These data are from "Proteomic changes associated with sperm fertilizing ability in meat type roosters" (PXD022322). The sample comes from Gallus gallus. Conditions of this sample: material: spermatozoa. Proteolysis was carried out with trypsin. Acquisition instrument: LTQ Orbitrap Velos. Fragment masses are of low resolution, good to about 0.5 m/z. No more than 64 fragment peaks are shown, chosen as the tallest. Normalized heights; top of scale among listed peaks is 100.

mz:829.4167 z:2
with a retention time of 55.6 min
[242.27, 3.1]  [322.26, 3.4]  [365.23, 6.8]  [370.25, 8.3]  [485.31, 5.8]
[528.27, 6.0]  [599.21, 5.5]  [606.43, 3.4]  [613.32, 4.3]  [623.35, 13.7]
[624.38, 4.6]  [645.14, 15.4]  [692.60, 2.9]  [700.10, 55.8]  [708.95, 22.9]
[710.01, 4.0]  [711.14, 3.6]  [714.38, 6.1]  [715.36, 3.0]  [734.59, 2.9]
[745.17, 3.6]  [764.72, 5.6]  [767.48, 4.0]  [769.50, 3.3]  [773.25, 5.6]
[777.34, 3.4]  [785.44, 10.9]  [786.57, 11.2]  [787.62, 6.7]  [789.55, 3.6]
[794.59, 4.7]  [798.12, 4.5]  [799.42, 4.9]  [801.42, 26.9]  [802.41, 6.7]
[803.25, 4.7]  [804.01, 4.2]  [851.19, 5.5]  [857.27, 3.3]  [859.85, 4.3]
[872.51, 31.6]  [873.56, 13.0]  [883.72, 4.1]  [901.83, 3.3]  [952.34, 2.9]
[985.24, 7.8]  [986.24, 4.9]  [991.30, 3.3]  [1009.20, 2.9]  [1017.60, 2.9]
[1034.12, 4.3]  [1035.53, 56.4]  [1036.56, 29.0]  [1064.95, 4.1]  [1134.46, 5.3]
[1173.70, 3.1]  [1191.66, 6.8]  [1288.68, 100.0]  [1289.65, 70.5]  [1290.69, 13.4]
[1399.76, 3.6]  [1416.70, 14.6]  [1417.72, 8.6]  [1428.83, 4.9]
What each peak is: b2 (242.27) | y2 (322.26) | b3 (370.25) | y3 (485.31) | b6-NH3 (606.43) | y4 (613.32) | b6 (623.35) | b6 isotope (624.38) | y11++ (645.14) | y12-H2O++ (700.10) | y12++ (708.95) | y5 (714.38) | y5 isotope (715.36) | b7-NH3 (769.50) | b7 (786.57) | b7 isotope (787.62) | y6 (801.42) | y6 isotope (802.41) | y7 (872.51) | y7 isotope (873.56) | y8 (1035.53) | y8 isotope (1036.56) | y10 (1191.66) | y11 (1288.68) | y11 isotope (1289.65) | y12-NH3 (1399.76) | y12 (1416.70) | y12 isotope (1417.72)
Likeliest peptide: IQQPGVYASTQYFR [99%]
Modified residues: none | Calculated monoisotopic mass: 1656.8260 Da | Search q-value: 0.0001 | From protein: Acrosin (ACR, A0A1D5NYZ9) | Residues: 273-286 | Species: Gallus gallus